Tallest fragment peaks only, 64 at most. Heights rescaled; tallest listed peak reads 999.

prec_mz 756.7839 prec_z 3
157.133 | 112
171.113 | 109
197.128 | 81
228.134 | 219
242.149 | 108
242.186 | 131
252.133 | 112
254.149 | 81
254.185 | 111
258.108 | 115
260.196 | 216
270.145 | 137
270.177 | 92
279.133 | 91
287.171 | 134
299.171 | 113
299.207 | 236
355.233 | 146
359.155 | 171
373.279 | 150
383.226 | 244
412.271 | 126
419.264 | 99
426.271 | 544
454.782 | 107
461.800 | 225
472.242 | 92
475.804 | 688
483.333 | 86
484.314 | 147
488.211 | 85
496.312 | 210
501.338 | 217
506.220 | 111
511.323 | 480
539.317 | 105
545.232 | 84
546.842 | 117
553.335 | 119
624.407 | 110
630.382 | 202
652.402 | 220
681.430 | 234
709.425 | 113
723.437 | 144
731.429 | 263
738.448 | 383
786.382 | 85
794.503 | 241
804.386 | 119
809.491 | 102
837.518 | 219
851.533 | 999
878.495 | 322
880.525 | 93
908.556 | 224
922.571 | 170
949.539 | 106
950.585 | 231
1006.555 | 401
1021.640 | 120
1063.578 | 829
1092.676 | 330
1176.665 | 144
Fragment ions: [(171.11, "b1"), (228.13, "int(GVA)"), (242.15, "int(QI)"), (242.19, "y2-H2O"), (252.13, "int(PTA-H2O)"), (258.11, "int(EQ)"), (260.20, "y2"), (270.15, "int(PTA)"), (299.17, "int(GVAA)"), (299.21, "b2"), (355.23, "int(QIL)"), (359.16, "int(TEQ)"), (373.28, "y3"), (383.23, "int(PTAL)"), (426.27, "b8²⁺"), (472.24, "int(TEQI)"), (475.80, "b9²⁺"), (484.31, "y4-NH3"), (496.31, "int(PTALI)"), (501.34, "y4"), (506.22, "int(FTEQ)"), (511.32, "b10²⁺"), (546.84, "b11²⁺"), (553.34, "int(PTALIG)"), (630.38, "y5"), (681.43, "b6"), (731.43, "y6"), (851.53, "b8"), (878.50, "y7"), (949.54, "y8"), (1006.56, "y9"), (1021.64, "b10"), (1063.58, "y10"), (1092.68, "b11"), (1176.67, "y11")]
Sequence: (cam)-IKPTALIGVAAIGGAFTEQILK
Estimated confidence: 0.80
Neutral mass: 2267.330 Da

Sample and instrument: Digestion of the proteins employed trypsin. The peptide ions were fragmented by HCD.